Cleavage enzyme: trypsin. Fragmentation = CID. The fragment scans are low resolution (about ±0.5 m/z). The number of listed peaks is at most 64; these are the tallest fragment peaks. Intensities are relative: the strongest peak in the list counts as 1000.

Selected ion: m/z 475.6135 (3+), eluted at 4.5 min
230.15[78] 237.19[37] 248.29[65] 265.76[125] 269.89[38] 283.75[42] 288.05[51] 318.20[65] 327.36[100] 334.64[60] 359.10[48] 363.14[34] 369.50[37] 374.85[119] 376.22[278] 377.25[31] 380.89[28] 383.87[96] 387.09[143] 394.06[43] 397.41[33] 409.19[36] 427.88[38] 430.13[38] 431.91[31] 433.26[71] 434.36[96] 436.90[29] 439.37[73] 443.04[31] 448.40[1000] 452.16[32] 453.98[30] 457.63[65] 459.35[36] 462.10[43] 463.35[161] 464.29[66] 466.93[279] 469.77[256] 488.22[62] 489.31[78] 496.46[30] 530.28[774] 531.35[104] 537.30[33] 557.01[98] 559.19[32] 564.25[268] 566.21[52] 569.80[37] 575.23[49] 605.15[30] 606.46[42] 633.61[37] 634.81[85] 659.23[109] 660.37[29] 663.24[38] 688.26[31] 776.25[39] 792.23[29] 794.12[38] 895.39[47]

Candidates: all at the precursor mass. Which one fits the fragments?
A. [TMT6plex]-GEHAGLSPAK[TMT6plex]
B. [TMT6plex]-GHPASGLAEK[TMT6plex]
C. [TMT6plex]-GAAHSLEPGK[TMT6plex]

C, namely [TMT6plex]-GAAHSLEPGK[TMT6plex]. The matched b and y ions number 6 for A, 2 for B and 15 for C.

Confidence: 0.99
Assignments:
265.76	y3++
327.36	b5++
374.85	b6-H2O++
376.22	y1+
377.25	y1+ M+1
383.87	b6++
387.09	y5++
433.26	y2+
448.40	b7++
469.77	precursor-H2O+++
530.28	y3+
531.35	y3+ M+1
566.21	b4+
569.80	y9++
659.23	y4+
660.37	y4+ M+1
895.39	b7+